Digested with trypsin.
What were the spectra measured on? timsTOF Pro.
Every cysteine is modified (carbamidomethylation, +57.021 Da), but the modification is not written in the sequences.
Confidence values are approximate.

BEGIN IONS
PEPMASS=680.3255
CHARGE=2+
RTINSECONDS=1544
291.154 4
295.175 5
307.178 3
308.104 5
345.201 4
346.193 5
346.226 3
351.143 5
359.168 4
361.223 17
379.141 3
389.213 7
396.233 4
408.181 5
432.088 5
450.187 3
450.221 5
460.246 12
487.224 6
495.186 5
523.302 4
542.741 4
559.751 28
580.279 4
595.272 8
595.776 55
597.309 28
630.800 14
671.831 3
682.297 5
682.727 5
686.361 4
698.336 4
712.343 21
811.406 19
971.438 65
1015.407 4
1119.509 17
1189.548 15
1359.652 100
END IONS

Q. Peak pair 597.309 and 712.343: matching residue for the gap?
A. The residue matching the gap of 115.034 is aspartate (D), residue mass 115.027.

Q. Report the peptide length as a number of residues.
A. The peptide is 12 residues long.

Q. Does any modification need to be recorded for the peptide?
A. Modifications to report: none.

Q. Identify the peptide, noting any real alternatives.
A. VAAFCVDHDVAR
Est. probability: 99%
Other contenders: none

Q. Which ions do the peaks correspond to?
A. {"int FC": 308.104, "a4+": 361.223, "int AFC": 379.141, "b4+": 389.213, "y4+": 460.246, "y9++": 559.751, "y5-NH3+": 580.279, "y10++": 595.272, "y5+": 597.309, "y11++": 630.800, "y6+": 712.343, "y7+": 811.406, "y8+": 971.438, "y10+": 1189.548, "precursor+": 1359.652}

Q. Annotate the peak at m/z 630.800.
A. m/z 630.800 corresponds to y11++, i.e. the last 11 residues (AAFCVDHDVAR), charge 2+.